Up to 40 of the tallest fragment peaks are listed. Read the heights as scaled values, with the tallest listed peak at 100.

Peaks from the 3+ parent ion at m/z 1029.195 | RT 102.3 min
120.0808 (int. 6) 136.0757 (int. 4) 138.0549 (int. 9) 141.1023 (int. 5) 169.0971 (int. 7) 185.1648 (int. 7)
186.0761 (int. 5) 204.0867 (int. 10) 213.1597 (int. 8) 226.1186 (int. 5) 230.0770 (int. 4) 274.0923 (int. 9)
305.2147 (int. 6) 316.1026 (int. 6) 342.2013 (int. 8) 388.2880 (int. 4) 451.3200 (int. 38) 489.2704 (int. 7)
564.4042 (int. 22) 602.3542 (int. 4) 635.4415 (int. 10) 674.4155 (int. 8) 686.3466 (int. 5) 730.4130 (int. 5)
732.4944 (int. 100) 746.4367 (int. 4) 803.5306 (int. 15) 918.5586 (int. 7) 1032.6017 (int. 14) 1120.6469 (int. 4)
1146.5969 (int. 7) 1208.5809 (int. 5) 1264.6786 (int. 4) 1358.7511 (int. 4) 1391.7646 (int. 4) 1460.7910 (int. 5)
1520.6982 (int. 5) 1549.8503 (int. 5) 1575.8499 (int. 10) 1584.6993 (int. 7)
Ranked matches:
- IVEFLQSFDEITAMTGDGVNDAPALK[+304.2071] 99%
Formula: C131[13C]7H218N30[15N]2O45S | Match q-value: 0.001 | Measured neutral mass: 3084.563 Da | Stretches of unproven order: I1-V2, S7-E10, I11-V19
Fragment ions: 451.3200 -> y1+; 564.4042 -> y2+; 635.4415 -> y3+; 732.4944 -> y4+; 803.5306 -> y5+; 918.5586 -> y6+; 1032.6017 -> y7+; 213.1597 -> b2+; 342.2013 -> b3+; 489.2704 -> b4+; 602.3542 -> b5+; 730.4130 -> b6+; 1208.5809 -> b10+; 185.1648 -> a2+; 141.1023 -> internal-AP-CO; 169.0971 -> internal-AP; 230.0770 -> internal-ND; 120.0808 -> F immonium; 305.2147 -> cleaved tag

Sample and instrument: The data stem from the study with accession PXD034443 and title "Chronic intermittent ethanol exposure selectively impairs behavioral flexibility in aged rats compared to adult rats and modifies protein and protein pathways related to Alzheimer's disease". Source organism: Rattus norvegicus. Sample conditions: material: hippocampus; time: aged (70 weeks old at start); tmt mix: ethanol gavage and water gavage rats; fraction: 1. Cleavage enzyme: trypsin. Mass spectrometer: Q Exactive HF.